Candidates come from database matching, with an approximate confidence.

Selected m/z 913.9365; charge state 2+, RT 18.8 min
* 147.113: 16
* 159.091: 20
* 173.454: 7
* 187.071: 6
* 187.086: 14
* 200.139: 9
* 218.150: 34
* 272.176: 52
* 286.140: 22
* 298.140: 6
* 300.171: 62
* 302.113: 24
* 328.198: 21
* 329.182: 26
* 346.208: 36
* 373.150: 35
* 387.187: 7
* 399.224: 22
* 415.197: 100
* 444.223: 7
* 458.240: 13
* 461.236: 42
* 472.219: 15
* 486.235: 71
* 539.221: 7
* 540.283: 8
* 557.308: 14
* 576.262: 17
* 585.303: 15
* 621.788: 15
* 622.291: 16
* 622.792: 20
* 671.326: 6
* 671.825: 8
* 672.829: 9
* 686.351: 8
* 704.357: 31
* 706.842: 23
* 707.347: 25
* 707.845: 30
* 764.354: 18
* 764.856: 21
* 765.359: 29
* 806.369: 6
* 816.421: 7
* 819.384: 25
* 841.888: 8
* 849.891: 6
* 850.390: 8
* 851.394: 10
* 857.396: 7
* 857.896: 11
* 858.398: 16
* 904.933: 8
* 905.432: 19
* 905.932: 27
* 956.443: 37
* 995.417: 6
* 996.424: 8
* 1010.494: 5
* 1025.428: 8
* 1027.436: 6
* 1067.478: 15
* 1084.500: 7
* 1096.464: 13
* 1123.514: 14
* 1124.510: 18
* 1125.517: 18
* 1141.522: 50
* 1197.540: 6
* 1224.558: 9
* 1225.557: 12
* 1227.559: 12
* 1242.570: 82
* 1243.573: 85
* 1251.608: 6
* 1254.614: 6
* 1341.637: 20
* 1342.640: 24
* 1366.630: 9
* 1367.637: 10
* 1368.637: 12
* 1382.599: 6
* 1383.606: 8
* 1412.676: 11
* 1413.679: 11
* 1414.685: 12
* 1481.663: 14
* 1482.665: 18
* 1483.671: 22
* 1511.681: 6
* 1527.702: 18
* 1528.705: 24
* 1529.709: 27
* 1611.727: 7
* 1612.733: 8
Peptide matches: {"LWDAVTGQHDKDDQAK": 0.99}
PTMs: none
Chemical formula: C78H119N23O28
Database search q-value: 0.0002
Taxon: Escherichia coli
Precursor neutral mass: 1825.858 Da
Order not fixed by the main ion series: none
Ions assigned: 147.11 [y(1)] | 159.09 [immonium W] | 187.07 [int(DA)] | 200.14 [y(2)-H2O] | 218.15 [y(2)] | 272.18 [a(2)] | 286.14 [int(DAV)] | 300.17 [b(2)] | 302.11 [int(WD)] | 328.20 [y(3)-H2O] | 329.18 [y(3)-NH3] | 346.21 [y(3)] | 373.15 [int(WDA)] | 387.19 [int(DAVT)] | 415.20 [b(3)] | 458.24 [a(4)] | 461.24 [y(4)] | 472.22 [int(WDAV)] | 486.24 [b(4)] | 557.31 [a(5)] | 576.26 [y(5)] | 585.30 [b(5)] | 621.79 [y(11)²⁺] | 622.29 [y(11)²⁺ isotope] | 622.79 [y(11)²⁺ 2nd isotope] | 671.33 [y(12)²⁺] | 671.83 [y(12)²⁺ isotope] | 686.35 [b(6)] | 704.36 [y(6)] | 706.84 [y(13)²⁺] | 707.35 [y(13)²⁺ isotope] | 707.85 [y(13)²⁺ 2nd isotope] | 764.35 [y(14)²⁺] | 764.86 [y(14)²⁺ isotope] | 765.36 [y(14)²⁺ 2nd isotope] | 819.38 [y(7)] | 857.40 [y(15)²⁺] | 857.90 [y(15)²⁺ isotope] | 858.40 [y(15)²⁺ 2nd isotope] | 904.93 [prec-H2O²⁺] | 956.44 [y(8)] | 1067.48 [y(9)-NH3] | 1084.50 [y(9)] | 1123.51 [b(10)] | 1124.51 [b(10) isotope] | 1125.52 [b(10) 2nd isotope] | 1141.52 [y(10)] | 1224.56 [y(11)-H2O] | 1225.56 [y(11)-H2O isotope] | 1242.57 [y(11)] | 1243.57 [y(11) isotope] | 1251.61 [b(11)] | 1341.64 [y(12)] | 1342.64 [y(12) isotope] | 1366.63 [b(12)] | 1367.64 [b(12) isotope] | 1368.64 [b(12) 2nd isotope] | 1412.68 [y(13)] | 1413.68 [y(13) isotope] | 1414.69 [y(13) 2nd isotope] | 1481.66 [b(13)] | 1482.67 [b(13) isotope] | 1483.67 [b(13) 2nd isotope] | 1527.70 [y(14)] | 1528.71 [y(14) isotope] | 1529.71 [y(14) 2nd isotope]

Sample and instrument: organism=Escherichia coli. Sample details: material: cells; medium: M9 minimal medium with glucose; extract: TCA-acetone protein extract, FASP tryptic digest; treatment: 13C-glucose labelling; dose: 5% 13C atom abundance. Cleaved with trypsin. Instrument used: Orbitrap Fusion. Fragmentation used: HCD.